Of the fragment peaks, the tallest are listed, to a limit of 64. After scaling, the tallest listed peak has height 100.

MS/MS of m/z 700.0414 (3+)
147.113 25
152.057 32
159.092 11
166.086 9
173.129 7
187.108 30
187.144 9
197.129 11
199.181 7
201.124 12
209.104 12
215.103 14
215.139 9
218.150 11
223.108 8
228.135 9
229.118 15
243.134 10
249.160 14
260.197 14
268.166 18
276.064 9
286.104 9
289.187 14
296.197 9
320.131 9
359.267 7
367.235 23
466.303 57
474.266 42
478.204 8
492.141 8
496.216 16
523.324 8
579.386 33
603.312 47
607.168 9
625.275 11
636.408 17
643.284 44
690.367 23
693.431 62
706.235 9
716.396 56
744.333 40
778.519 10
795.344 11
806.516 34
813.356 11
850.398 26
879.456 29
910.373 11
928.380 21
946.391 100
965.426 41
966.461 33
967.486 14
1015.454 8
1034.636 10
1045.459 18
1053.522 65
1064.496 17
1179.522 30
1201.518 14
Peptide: (+57.02)-LPVVIGGLLDVDC(+57.02)SEDVIK
Probability correct: 0.70
Neutral mass: 2097.102 Da
Matched peaks: {"y(1)": 147.113, "y(2)": 260.197, "y(3)": 359.267, "y(6)": 690.367, "y(7)": 850.398, "y(8)": 965.426, "y(9)": 1064.496, "y(10)": 1179.522, "b(2)": 268.166, "b(3)": 367.235, "b(4)": 466.303, "b(5)": 579.386, "b(6)": 636.408, "b(7)": 693.431, "b(8)": 806.516, "a(8)": 778.519, "int. IGG": 228.135, "int. PVV": 296.197, "int. DC(+57.02)SE": 492.141, "int. PVVIGG": 523.324}

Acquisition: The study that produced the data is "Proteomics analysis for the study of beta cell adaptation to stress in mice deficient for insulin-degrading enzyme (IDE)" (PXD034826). Derived from Mus musculus. Sample conditions: strain: NOD; material: pancreatic islets. Digested with trypsin. What were the spectra measured on? timsTOF. Where isotope peaks gave a fragment's charge, it was converted to its singly charged m/z.